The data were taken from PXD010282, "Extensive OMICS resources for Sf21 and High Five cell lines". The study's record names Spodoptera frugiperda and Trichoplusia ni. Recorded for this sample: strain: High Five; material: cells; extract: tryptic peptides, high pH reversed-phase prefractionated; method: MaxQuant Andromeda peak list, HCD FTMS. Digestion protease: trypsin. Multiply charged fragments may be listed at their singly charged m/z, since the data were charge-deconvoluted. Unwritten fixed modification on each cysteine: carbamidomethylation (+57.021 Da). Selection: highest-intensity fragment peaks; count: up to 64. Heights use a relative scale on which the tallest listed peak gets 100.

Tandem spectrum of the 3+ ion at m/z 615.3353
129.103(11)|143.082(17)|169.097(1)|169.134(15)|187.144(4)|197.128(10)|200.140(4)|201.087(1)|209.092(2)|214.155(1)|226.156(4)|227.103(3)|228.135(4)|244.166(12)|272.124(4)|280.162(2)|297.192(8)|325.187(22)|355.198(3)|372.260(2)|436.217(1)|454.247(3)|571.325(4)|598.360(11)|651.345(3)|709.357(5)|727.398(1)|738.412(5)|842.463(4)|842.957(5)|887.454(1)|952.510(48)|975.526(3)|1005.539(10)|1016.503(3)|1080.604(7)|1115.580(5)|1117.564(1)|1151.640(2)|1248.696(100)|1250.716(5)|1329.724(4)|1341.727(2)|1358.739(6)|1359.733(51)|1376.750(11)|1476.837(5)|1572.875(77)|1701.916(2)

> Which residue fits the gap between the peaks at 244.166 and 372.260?
Here the gap is 128.094, a match for lysine (K) with its residue mass of 128.095.

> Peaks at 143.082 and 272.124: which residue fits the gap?
The observed gap, 129.042, agrees with the residue mass of glutamate (E), 129.043.

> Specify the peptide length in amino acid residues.
17 residues in total.

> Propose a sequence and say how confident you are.
AAEPVQPAKPQEPEKPK (prob. 0.99)

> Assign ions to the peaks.
y2 244.17 | y3 372.26 | y5 598.36 | y6 727.40 | y8 952.51 | y9 1080.60 | y10 1151.64 | y11 1248.70 | y12 1376.75 | y13^2 738.41 | y14 1572.88 | y15 1701.92 | b2 143.08 | b3 272.12 | y1-H2O 129.10 | y2-H2O 226.16 | y6-H2O^2 355.20 | y12-H2O 1358.74 | y12-NH3 1359.73 | y15-H2O^2 842.46 | int PA 169.10 | int PV-CO 169.13 | int PV 197.13 | int AK 200.14 | int AE 201.09 | int EP-H2O 209.09 | int EP 227.10 | int VQ 228.14 | int PAK 297.19 | int PVQ 325.19 | int PAKPQE 651.35 | int PQEPEK 709.36 | y15-H2O^2 isotope 842.96

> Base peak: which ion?
m/z 1248.696 is y11: the last 11 residues (PAKPQEPEKPK), charge 1+.

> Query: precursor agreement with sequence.
A theoretical m/z of 615.3353 puts the error at +0.1 ppm.